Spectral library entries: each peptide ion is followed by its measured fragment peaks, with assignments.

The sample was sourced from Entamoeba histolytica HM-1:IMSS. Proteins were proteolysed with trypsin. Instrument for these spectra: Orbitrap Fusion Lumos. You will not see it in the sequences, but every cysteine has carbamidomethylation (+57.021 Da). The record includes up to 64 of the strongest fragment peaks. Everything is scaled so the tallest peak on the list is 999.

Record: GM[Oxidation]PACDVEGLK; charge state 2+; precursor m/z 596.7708
124.039 999
129.066 39
129.102 187 y1-H2O
130.086 75 y1-NH3
133.043 37 imm(C(cam))
133.061 22
136.076 134
141.066 74 b2-CH4SO
141.102 132 int(PA-CO)
147.113 185 y1
169.097 106 int(PA)
173.128 37
175.119 48
178.065 23
183.112 20
185.165 23
188.038 357
201.124 29
205.064 352 b2
215.139 42
219.113 22
226.119 29
230.081 38
231.080 22
240.098 63
244.213 133
258.145 23
276.156 23
287.007 22
300.203 118
317.219 90 y3
329.128 68 int(PAC)
356.070 37
357.069 44
372.226 46
373.154 23 b4
375.135 22 int(CDV)
444.155 107 int(PACD)
446.260 75 y4
494.742 665 y9^2
533.214 78
543.222 62 int(PACDV)
545.331 105 y5
564.772 53 prec-CH4SO^2
599.249 35
612.208 19
660.355 88 y6
672.265 57 int(PACDVE)
711.274 18
715.335 21
729.286 66
732.386 22
787.389 29
798.388 63
814.376 49
820.386 320 y7
828.422 26
841.355 66
842.367 82
860.383 25
891.422 286 y8
954.431 19
970.463 23 y9-H2O
988.475 937 y9
Posterior probability: 99%

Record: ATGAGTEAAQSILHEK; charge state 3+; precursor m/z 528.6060
155.081 397 b2-H2O
159.076 484 int(TG)
173.092 857 b2
175.119 153
182.129 703
185.092 127
185.165 161
186.087 154 int(GAG)
200.140 108
210.124 253
212.103 724 b3-H2O
213.087 113 int(TE-H2O)
230.114 407 b3
231.098 168 int(TE)
242.113 130
244.213 494
251.151 127 int(LH)
258.144 195 y2-H2O
267.109 270 int(HE)
269.125 154 int(AQS-H2O)
270.109 275
276.156 261 y2
287.135 177 int(AQS)
297.155 129
300.203 209
303.145 211
341.144 138
380.157 132
385.684 102
398.168 204
412.183 151
413.215 867 y3
419.229 101 y7-NH3^2
432.720 164
446.718 185
455.723 143
469.203 200
498.777 131 y9^2
526.298 635 y4
540.240 141
570.251 204 b7-H2O
587.305 228
613.821 126 y11^2
633.329 117 y12-H2O^2
633.830 128 y12-H2O^2+i
639.382 235 y5
641.288 214 b8-H2O
642.339 241 y12^2
648.273 117
677.854 132 y13^2
697.357 152 y14-H2O^2
706.362 280 y14^2
726.414 999 y6
737.356 211
750.368 215
755.369 381
836.464 133 y7-H2O
837.447 392 y7-NH3
848.389 362
854.473 521 y7
925.510 919 y8
996.546 822 y9
1125.587 389 y10
1283.665 111 y12
Posterior probability: 99%

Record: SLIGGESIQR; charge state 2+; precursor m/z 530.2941
120.081 124
129.102 202
130.086 82
131.129 30
136.076 258
143.118 29
145.097 48
147.113 144
157.133 151
159.113 32
171.113 70
173.092 68
173.128 566 a2
175.119 159 y1
182.044 31
185.129 80
197.128 28
199.181 57
200.139 32
201.123 334 b2
221.103 108
221.145 89
226.119 49
230.129 28
231.113 79
244.213 306
246.156 314
248.140 29
249.098 532
258.145 45
262.140 37
275.172 29
286.151 31 y2-NH3
300.203 204
314.221 34
325.187 43
334.187 64
361.183 30
362.182 575
373.150 29
385.220 37
386.202 36
397.292 129
429.234 42
447.272 124
475.268 48
503.294 106 y4
570.251 34
583.320 44
587.278 804
599.350 154
615.839 39
632.334 36 y5
651.859 27
689.358 152 y6
700.362 153
701.881 33
702.382 44
728.371 33 y7-H2O
737.405 31
746.378 999 y7
796.381 28
813.444 114
859.461 447 y8
Posterior probability: 99%

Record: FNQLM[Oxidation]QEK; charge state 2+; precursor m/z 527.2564
110.071 26
120.081 999 imm(F)
129.102 197 y1-H2O
130.086 89 y1-NH3
131.081 29
132.077 23
136.076 70
147.113 185 y1
159.076 92
175.119 41
180.102 26
186.124 26
187.071 26
217.097 127
230.114 62
234.124 47 a2
240.135 39
243.109 42 int(NQ)
244.213 92
245.092 100 b2-NH3
258.146 44 y2-H2O
260.197 27
262.118 116 b2
262.151 24
276.155 35 y2
288.204 35
300.203 49
311.045 23
372.161 25
373.152 47 b3-NH3
386.203 42 y3-H2O
387.188 58 y3-NH3
390.178 44 b3
404.213 65 y3
436.203 32
441.215 50
458.240 23
486.741 23
487.251 70 y4-CH4SO
518.741 23 prec-NH3^2
551.249 140 y4
561.233 22
574.330 23
600.335 84 y5-CH4SO
640.328 22
644.355 27
645.355 37
664.331 144 y5
673.353 22
709.350 22
710.356 41
711.367 89
728.394 54 y6-CH4SO
737.350 44
774.379 28 y6-H2O
775.364 61 y6-NH3
792.393 78 y6
802.380 25
825.403 27
842.436 52 y7-CH4SO
853.403 23
889.404 31
906.431 87 y7
917.409 22
Posterior probability: 99%

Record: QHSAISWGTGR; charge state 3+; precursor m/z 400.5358
129.102 194
130.065 188
130.086 61
132.081 98
136.076 79
147.113 109
158.092 73 y1-NH3
159.092 817 imm(W)
170.060 100
175.119 148 y1
186.124 39
187.087 130
201.123 259 int(IS)
215.114 90 y2-NH3
221.103 51
232.140 91 y2
239.150 45
240.135 58
244.213 47
246.124 117 int(SW-CO)
248.114 95 b2-H2O
249.098 161 b2-NH3
266.125 94 b2
271.129 48
274.118 55 int(SW)
280.135 142 y5-NH3^2
288.202 46
304.145 36 b6-NH3^2
307.679 40
311.147 45
318.120 51
324.132 36
333.188 129 y3
335.147 52 b3-H2O
336.130 107 b3-NH3
353.157 72 b3
355.172 45
372.199 84 y4-H2O
373.180 42 y4-NH3
379.172 37
387.272 50
388.172 67
389.156 109
390.210 999 y4
406.183 168 b4-H2O
407.165 152 b4-NH3
424.194 150 b4
473.309 39
477.789 36
488.318 111
519.267 66 b5-H2O
520.251 37 b5-NH3
537.277 87 b5
558.277 48 y5-H2O
559.356 75
576.289 270 y5
586.392 45
588.288 65
589.273 61
606.299 90 b6-H2O
624.310 55 b6
645.311 67 y6-H2O
663.319 171 y6
715.434 95
Posterior probability: 99%